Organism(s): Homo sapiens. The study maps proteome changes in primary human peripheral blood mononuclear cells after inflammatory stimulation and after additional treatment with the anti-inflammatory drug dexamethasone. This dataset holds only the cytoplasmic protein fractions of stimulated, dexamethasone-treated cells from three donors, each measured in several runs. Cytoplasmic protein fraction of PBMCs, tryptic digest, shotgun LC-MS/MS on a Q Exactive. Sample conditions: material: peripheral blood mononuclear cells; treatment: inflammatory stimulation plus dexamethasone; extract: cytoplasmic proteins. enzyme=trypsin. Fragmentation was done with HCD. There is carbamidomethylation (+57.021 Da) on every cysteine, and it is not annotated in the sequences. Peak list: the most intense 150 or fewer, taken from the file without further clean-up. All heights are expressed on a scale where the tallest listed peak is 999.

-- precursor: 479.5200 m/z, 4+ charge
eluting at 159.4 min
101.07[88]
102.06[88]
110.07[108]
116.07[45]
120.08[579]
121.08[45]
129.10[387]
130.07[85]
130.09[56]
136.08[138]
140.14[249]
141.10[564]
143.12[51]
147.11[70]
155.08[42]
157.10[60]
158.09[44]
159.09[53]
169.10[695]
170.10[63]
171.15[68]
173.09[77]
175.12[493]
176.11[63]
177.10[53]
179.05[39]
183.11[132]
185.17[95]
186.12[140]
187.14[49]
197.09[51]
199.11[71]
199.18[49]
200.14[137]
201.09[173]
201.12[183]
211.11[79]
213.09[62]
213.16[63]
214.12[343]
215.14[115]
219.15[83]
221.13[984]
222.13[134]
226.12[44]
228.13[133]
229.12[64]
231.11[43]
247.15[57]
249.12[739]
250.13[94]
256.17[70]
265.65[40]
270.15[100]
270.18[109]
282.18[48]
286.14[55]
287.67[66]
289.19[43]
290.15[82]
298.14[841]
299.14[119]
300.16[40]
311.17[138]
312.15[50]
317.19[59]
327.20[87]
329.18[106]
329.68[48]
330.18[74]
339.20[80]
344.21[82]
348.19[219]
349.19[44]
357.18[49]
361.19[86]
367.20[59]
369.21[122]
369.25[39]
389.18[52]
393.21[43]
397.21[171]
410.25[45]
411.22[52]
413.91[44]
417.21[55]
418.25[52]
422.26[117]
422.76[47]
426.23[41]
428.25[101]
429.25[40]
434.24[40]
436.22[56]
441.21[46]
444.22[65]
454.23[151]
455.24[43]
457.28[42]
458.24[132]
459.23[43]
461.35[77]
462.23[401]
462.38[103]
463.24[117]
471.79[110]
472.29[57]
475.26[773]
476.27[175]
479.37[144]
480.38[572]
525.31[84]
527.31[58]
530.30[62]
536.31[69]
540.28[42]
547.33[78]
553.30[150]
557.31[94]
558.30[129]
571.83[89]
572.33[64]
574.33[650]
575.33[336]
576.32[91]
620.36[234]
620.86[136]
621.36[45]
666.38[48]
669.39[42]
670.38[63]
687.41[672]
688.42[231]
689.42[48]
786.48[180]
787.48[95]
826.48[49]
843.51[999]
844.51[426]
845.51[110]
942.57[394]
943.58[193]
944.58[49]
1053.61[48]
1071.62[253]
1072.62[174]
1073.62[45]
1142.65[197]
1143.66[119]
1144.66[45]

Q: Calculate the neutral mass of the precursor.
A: With 1.00728 as the proton mass, (m/z − 1.00728) × 4 = 1914.051 Da.

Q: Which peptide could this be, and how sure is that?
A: TFVNITPAEVGVLVGKDR
Reliability: 99%
Other contenders: none in contention

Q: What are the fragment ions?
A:
- 102.06: Imm-E
- 120.08: Imm-F
- 121.08: Imm-F M+1
- 129.10: internal VG-CO
- 141.10: internal PA-CO
- 157.10: internal VG
- 158.09: y1-NH3
- 159.09: y4^3+
- 169.10: internal PA
- 170.10: internal PA M+1
- 173.09: internal AE-CO
- 175.12: y1
- 185.17: internal VL-CO
- 186.12: internal GK
- 187.14: internal IT-CO
- 199.11: internal TP
- 200.14: internal NI-CO
- 201.09: internal AE
- 201.12: internal EV-CO
- 211.11: internal EV-H2O
- 213.16: internal VL
- 214.12: internal VN
- 215.14: internal IT
- 219.15: internal FV-CO
- 221.13: a2
- 222.13: a2 M+1
- 228.13: internal NI
- 229.12: internal EV
- 231.11: b2-H2O
- 247.15: internal FV
- 249.12: b2
- 250.13: b2 M+1
- 256.17: internal VGV
- 270.15: internal TPA
- 270.18: internal GVL
- 287.67: y5^2+
- 290.15: y2
- 298.14: internal PAE
- 299.14: internal PAE M+1
- 311.17: internal NIT-H2O
- 327.20: internal VNI
- 329.18: internal NIT
- 344.21: y6^2+
- 348.19: b3
- 349.19: b3 M+1
- 357.18: internal AEVG
- 361.19: internal FVN
- 369.25: internal VGVL
- 397.21: internal PAEV
- 413.91: y12^3+
- 422.26: y8^2+
- 422.76: y8^2+ M+1
- 428.25: internal VNIT
- 444.22: b4-H2O
- 454.23: internal PAEVG
- 455.24: internal PAEVG M+1
- 458.24: y4-NH3
- 462.23: b4
- 463.24: b4 M+1
- 471.79: y9^2+
- 472.29: y9^2+ M+1
- 475.26: y4
- 476.27: y4 M+1
- 527.31: y10-H2O^2+
- 536.31: y10^2+
- 553.30: internal PAEVGV
- 557.31: b5-H2O
- 558.30: b5-NH3
- 571.83: y11^2+
- 572.33: y11^2+ M+1
- 574.33: y5
- 620.36: y12^2+
- 620.86: y12^2+ M+1
- 621.36: y12^2+ M+2
- 687.41: y6
- 688.42: y6 M+1
- 689.42: y6 M+2
- 786.48: y7
- 787.48: y7 M+1
- 826.48: y8-NH3
- 843.51: y8
- 844.51: y8 M+1
- 845.51: y8 M+2
- 942.57: y9
- 943.58: y9 M+1
- 944.58: y9 M+2
- 1053.61: y10-H2O
- 1071.62: y10
- 1072.62: y10 M+1
- 1073.62: y10 M+2
- 1142.65: y11
- 1143.66: y11 M+1
- 1144.66: y11 M+2

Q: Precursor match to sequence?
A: Theoretical m/z = 479.5216, thus error = -3.4 ppm.

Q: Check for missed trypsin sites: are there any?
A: 1 (after K16).

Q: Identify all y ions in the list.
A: y1, y2, y4, y5, y6, y7, y8, y9, y10, y11 and y12.